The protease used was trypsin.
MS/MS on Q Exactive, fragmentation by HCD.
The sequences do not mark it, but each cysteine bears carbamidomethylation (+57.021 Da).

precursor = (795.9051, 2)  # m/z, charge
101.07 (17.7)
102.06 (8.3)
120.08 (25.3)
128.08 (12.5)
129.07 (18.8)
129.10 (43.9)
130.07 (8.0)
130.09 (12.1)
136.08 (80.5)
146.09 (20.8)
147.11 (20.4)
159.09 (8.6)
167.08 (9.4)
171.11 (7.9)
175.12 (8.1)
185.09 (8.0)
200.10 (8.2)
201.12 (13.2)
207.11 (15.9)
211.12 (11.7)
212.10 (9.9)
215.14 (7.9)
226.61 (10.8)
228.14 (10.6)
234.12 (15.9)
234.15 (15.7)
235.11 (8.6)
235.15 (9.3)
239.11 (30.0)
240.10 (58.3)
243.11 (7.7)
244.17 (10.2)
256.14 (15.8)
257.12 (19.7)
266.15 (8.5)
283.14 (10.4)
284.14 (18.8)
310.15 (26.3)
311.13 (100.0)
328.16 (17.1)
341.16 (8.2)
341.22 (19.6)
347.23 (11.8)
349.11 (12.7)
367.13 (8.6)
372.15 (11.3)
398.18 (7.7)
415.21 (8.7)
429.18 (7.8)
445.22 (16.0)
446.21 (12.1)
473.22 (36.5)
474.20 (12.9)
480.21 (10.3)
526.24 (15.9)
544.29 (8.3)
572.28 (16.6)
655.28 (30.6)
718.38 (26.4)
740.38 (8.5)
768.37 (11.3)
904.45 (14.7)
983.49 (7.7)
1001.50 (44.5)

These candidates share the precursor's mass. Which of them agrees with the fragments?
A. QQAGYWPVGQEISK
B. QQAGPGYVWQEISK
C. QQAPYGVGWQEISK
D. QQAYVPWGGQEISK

The answer is QQAYVPWGGQEISK, option D.

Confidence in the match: high
Fragment assignments:
y1: 147.11
y2: 234.15
y3: 347.23
y7: 718.38
y8: 904.45
y9: 1001.50
b2: 257.12
b3: 328.16
y1-18: 129.10
y1-17: 130.09
y9-18: 983.49
b2-18: 239.11
b2-17: 240.10
b3-18: 310.15
b3-17: 311.13
b4-18: 473.22
b4-17: 474.20
b5-18: 572.28
a1: 101.07
int(QA): 200.10
int(IS): 201.12
int(AY-28): 207.11
int(AY): 235.11
int(GGQ): 243.11
int(PW-28): 256.14
int(PW): 284.14
int(PWG): 341.16
int(GGQE): 372.15
int(PWGG): 398.18
int(PWGGQ): 526.24
int(PWGGQE): 655.28
imm E: 102.06
imm Y: 136.08
imm W: 159.09